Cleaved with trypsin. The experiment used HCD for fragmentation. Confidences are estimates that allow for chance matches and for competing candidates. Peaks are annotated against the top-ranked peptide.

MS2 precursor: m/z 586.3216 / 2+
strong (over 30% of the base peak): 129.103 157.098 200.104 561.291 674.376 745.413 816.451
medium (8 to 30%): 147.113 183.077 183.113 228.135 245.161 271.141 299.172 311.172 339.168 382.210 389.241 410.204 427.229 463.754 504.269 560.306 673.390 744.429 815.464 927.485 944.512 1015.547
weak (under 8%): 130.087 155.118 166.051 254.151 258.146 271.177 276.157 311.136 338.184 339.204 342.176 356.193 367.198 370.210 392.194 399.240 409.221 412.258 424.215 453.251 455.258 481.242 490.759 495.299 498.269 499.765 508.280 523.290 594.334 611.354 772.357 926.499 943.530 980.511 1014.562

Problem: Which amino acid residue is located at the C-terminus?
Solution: Residue: lysine (K).

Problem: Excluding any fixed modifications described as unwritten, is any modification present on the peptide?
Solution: Yes, list deamidation on N9.

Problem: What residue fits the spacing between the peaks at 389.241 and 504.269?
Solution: The distance between the peaks is 115.028, which fits the residue mass of asparagine (N) with deamidation, 115.027.

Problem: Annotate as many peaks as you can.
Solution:
129.103 → a2
130.087 → y1-NH3
147.113 → y1
157.098 → b2
200.104 → AQ internal
228.135 → b3
258.146 → y2-H2O
271.141 → AQA internal
276.157 → y2
299.172 → VAQ internal
338.184 → b4-H2O
339.168 → b4-NH3
342.176 → AQAA internal
356.193 → b4
370.210 → VAQA internal
389.241 → y3
399.240 → a5
409.221 → b5-H2O
410.204 → b5-NH3
427.229 → b5
463.754 → y9-H2O^2
481.242 → b6-NH3
498.269 → b6
499.765 → y10-NH3^2
504.269 → y4
508.280 → y10^2
561.291 → y5
611.354 → b7
674.376 → y6
745.413 → y7
816.451 → y8
926.499 → y9-H2O
927.485 → y9-NH3
944.512 → y9
1015.547 → y10

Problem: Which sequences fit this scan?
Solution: GVAQAALGN[+0.9840]LEK (99%)

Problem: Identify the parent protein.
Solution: FK506-binding protein-like (FKBPL, Q9UIM3), residues 293 to 304.

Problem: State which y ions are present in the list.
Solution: y1, y2, y3, y4, y5, y6, y7, y8, y9 and y10.

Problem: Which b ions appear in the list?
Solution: b2, b3, b4, b5, b6 and b7.